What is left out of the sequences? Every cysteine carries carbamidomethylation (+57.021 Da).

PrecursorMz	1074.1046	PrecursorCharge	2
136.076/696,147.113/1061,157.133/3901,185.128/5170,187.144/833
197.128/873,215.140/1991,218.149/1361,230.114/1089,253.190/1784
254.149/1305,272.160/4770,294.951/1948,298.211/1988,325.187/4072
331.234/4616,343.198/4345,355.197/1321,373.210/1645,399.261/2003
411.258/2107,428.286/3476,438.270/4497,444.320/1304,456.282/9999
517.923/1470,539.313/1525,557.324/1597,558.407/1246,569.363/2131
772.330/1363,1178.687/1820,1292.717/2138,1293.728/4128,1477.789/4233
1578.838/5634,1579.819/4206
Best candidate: ALITGITGQDGSYLAELLLAK (prob. 99%)
Mods: none
Elemental formula: C97H163N23O31
Calculated mass: 2146.1885 Da
Explained intensity: 70%
Bonds covered: 11 of 20
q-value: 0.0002
Peak annotations: y1 at 147.113, y2 at 218.149, y3 at 331.234, y4 at 444.320, y12 at 1292.717, y14 at 1477.789, y15 at 1578.838, b2 at 185.128, b3 at 298.211, b4 at 399.261, b5 at 456.282, b6 at 569.363, b5-H2O at 438.270, a2 at 157.133, a5 at 428.286, internal-IT-CO at 187.144, internal-IT-H2O at 197.128, internal-IT at 215.140, internal-ITG-H2O at 254.149, internal-ITG at 272.160, internal-TGIT at 373.210, Imm-Y at 136.076, y15 13C at 1579.819

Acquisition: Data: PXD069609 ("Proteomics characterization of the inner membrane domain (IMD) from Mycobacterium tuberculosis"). The biological material was derived from Mycobacterium tuberculosis TBR27. Experimental condition: material: inner membrane domain fraction; medium: Middlebrook 7H9 with OADC. Cleaved with trypsin. Acquisition was done on Q Exactive.